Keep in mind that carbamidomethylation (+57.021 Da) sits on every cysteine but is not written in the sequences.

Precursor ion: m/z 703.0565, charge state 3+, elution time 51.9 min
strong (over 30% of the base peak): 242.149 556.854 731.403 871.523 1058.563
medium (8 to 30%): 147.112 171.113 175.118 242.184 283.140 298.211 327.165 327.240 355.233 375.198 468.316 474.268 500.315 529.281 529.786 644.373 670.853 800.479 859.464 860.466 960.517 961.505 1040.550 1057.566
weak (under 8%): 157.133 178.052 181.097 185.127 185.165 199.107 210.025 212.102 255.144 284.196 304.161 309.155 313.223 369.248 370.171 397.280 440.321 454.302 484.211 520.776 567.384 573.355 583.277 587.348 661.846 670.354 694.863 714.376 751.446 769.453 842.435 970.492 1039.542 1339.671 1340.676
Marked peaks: 175.118 [y1 +R], 304.161 [y2 +E], 375.198 [y3 +A], 474.268 [y4 +V], 587.348 [y5 +L], 644.373 [y6 +G], 731.403 [y7 +S], 859.464 [y8 +Q], 960.517 [y9 +T], 1057.566 [y10 +P], 529.281 [y10++], 1339.671 [y14], 670.354 [y14++], 171.113 [b2 +AV], 242.149 [b3 +A], 355.233 [b4 +L], 468.316 [b5 +L], 567.384 [b6 +V], 714.376 [y7-NH3], 842.435 [y8-NH3], 1039.542 [y10-H2O], 1040.550 [y10-NH3], 520.776 [y10-NH3++], 661.846 [y14-NH3++], 751.446 [b8-NH3], 327.240 [a4], 440.321 [a5], 157.133 [int. AL-CO], 181.097 [int. PT-H2O], 185.127 [int. AL], 199.107 [int. PT], 212.102 [int. PGG], 283.140 [int. PGGA], 284.196 [int. VAL], 298.211 [int. ALL], 309.155 [int. PTQ-H2O], 327.165 [int. PTQ], 397.280 [int. VALL]
Peptide: AVALLVNSPGGAPTQSGLVAER
Certainty: 0.99
Other contenders: none found
Chemical formula: C91H155N27O30; Intensity explained: 53%; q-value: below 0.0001; From protein: Serine protease (RAM_00670, A0A9R0NQ85); Location: 53-74; Species: Amycolatopsis mediterranei

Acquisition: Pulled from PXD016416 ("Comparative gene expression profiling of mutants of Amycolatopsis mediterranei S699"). The analysed material came from Amycolatopsis mediterranei S699. Digestion was done with trypsin. Tandem mass spectra were obtained on Q Exactive.